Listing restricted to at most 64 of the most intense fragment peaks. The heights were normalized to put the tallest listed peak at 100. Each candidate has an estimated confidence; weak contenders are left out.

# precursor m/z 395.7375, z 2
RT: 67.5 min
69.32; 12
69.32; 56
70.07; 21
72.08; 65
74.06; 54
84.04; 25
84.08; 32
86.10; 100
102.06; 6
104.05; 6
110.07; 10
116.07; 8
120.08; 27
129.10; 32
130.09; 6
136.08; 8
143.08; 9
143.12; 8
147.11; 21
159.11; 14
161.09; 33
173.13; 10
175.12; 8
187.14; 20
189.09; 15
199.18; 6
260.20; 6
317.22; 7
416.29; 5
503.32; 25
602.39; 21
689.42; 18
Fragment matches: 147.11 is y1 | 260.20 is y2 | 317.22 is y3 | 416.29 is y4 | 503.32 is y5 | 602.39 is y6 | 689.42 is y7 | 189.09 is b2 | 129.10 is y1-H2O | 130.09 is y1-NH3 | 74.06 is a1 | 161.09 is a2 | 72.08 is Imm-V | 84.08 is Imm-K-NH3 | 86.10 is Imm-L/I
First choice: TSVSVGLK (0.99)
Modifications: none
Formula: C34H63N9O12
Intensity explained: 63%
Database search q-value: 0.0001
From protein: Nuclear migration protein nudC (nud-1, G5EE74)
Species: Caenorhabditis elegans
Precursor neutral mass: 789.460 Da

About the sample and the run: Sample organism: Caenorhabditis elegans. Sample conditions: material: whole animals, neuronal proteins labelled by TurboID; genotype: pkc-1(nj3) loss of function; pan-neuronal TurboID; time: young adult; extract: streptavidin-enriched proteins, total peptides. Cleavage enzyme: trypsin. Fragmentation by HCD; spectra measured on Q Exactive HF.